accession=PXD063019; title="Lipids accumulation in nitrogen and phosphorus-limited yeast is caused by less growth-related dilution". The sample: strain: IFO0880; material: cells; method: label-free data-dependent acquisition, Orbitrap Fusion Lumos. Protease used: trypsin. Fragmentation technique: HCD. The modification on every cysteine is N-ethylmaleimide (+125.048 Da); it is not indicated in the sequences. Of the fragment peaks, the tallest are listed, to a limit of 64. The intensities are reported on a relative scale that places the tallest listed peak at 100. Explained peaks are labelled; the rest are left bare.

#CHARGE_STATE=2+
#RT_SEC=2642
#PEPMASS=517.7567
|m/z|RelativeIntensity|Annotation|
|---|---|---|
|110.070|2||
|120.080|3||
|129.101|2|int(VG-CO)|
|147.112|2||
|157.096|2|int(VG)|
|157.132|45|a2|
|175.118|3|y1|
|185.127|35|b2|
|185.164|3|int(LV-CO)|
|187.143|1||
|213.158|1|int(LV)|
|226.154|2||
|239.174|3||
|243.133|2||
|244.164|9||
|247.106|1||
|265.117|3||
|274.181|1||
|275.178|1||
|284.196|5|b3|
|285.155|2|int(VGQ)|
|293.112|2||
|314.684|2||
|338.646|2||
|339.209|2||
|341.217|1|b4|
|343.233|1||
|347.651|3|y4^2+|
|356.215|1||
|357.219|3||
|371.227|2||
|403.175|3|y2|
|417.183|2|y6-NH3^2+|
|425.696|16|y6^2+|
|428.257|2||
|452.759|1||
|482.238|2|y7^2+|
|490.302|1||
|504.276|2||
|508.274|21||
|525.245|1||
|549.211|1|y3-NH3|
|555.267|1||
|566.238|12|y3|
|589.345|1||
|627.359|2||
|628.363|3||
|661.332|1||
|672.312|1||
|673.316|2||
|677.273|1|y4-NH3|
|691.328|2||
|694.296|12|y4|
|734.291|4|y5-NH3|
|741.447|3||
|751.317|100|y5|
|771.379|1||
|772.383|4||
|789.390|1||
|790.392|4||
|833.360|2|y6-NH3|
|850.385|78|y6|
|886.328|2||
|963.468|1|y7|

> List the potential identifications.
ALVGQYCR, 99%

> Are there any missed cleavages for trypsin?
Zero.

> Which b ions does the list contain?
b2, b3 and b4.

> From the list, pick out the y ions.
y1, y2, y3, y4, y5, y6 and y7.